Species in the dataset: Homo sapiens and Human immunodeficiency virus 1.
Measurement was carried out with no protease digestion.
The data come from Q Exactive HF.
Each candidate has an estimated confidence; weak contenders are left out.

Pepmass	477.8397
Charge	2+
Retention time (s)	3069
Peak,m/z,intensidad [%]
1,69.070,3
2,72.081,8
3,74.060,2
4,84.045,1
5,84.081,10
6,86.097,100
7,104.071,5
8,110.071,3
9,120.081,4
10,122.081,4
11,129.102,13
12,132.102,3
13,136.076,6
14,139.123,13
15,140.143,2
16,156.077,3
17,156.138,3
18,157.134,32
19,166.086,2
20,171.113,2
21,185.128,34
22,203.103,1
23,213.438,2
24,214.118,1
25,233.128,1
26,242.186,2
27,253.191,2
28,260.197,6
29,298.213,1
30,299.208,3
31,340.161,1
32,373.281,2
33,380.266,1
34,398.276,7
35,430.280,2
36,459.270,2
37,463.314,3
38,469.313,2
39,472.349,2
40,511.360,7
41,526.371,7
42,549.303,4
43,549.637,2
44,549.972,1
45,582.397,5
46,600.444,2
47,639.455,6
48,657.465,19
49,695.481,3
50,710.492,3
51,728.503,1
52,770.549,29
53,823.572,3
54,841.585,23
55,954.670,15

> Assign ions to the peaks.
132.102 = y1; 260.197 = y2; 373.281 = y3; 472.349 = y4; 600.444 = y5; 657.465 = y6; 770.549 = y7; 841.585 = y8; 185.128 = b2; 298.213 = b3; 582.397 = b6; 695.481 = b7; 823.572 = b8; 242.186 = y2-H2O; 157.134 = a2; 954.670 = precursor; 171.113 = int. IG; 299.208 = int. IGK; 398.276 = int. IGKV; 72.081 = imm. V; 84.081 = imm. K-NH3; 86.097 = imm. L/I

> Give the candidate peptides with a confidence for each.
IAIGKVLKL
Match probability: 99%
Not ruled out: none close

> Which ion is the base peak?
You are looking at imm. L/I at m/z 86.097, which corresponds to the immonium ion of leucine or isoleucine.